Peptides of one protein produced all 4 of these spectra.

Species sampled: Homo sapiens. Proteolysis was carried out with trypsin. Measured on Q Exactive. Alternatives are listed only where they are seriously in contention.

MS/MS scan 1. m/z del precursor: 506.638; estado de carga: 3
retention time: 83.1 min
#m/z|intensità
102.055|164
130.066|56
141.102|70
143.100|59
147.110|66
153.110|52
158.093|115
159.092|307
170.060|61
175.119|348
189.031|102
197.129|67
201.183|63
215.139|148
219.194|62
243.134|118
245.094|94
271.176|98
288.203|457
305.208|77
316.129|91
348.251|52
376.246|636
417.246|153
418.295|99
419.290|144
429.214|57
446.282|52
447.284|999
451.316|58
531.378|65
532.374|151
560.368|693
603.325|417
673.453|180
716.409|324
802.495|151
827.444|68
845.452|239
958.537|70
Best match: [iTRAQ8plex]-AALLELWELR
Certainty: 99%
Not ruled out: nothing close
Peak identities:
102.055  imm E
158.093  y1-NH3
159.092  imm W
175.119  y1
215.139  int(LE-CO)
243.134  int(LE)
271.176  y2-NH3
288.203  y2
316.129  int(WE)
376.246  b1
417.246  y3
419.290  a2
429.214  int(ELW)
447.284  b2
532.374  a3
560.368  b3
603.325  y4
673.453  b4
716.409  y5
802.495  b5
827.444  y6-H2O
845.452  y6
958.537  y7

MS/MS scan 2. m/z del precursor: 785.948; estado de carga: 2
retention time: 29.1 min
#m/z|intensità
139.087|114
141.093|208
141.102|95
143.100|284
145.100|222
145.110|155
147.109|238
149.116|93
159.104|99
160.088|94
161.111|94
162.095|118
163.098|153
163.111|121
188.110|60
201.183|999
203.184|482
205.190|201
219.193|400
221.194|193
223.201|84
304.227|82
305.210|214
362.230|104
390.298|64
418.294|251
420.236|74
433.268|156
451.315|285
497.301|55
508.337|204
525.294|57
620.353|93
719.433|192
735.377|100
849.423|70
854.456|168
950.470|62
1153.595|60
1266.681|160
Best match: [iTRAQ8plex]-LSDDNTIGK[iTRAQ8plex]
Certainty: 99%
Not ruled out: nothing close
Peak identities:
305.210  tag ion
390.298  a1
418.294  b1
451.315  y1
508.337  y2
620.353  b3
735.377  b4
849.423  b5
950.470  b6
1153.595  y8

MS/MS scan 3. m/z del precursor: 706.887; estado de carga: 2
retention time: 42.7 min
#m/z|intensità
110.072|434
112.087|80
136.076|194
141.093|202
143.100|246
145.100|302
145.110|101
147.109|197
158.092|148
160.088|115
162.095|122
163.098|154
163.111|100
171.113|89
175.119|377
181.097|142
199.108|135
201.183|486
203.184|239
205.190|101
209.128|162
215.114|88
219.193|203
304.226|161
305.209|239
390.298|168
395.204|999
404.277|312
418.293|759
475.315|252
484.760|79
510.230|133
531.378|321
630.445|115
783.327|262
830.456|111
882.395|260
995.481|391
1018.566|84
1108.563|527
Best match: [iTRAQ8plex]-LLVGSEDYGR
Certainty: 99%
Not ruled out: nothing close
Peak identities:
112.087  imm R-NH3
136.076  imm Y
158.092  y1-NH3
175.119  y1
215.114  y2-NH3
390.298  a1
395.204  y3
418.293  b1
510.230  y4
531.378  b2
630.445  b3
783.327  y7
882.395  y8
995.481  y9
1018.566  b7

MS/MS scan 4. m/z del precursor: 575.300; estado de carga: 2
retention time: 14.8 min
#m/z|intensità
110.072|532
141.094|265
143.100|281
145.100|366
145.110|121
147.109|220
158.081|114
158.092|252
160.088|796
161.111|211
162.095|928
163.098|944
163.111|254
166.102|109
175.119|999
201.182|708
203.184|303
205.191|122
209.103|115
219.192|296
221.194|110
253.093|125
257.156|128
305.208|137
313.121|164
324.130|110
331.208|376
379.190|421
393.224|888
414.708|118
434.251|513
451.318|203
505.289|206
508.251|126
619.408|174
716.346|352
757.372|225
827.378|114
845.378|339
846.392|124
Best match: [iTRAQ8plex]-EAHDAFR
Certainty: 99%
Not ruled out: nothing close
Peak identities:
110.072  imm H
158.092  y1-NH3
175.119  y1
324.130  int(AHD)
379.190  b4++
393.224  y3
414.708  b5++
434.251  b1
505.289  b2
508.251  y4
716.346  y6
757.372  b4

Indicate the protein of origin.
Spectrin alpha chain, non-erythrocytic 1 (SPTAN1, Q13813).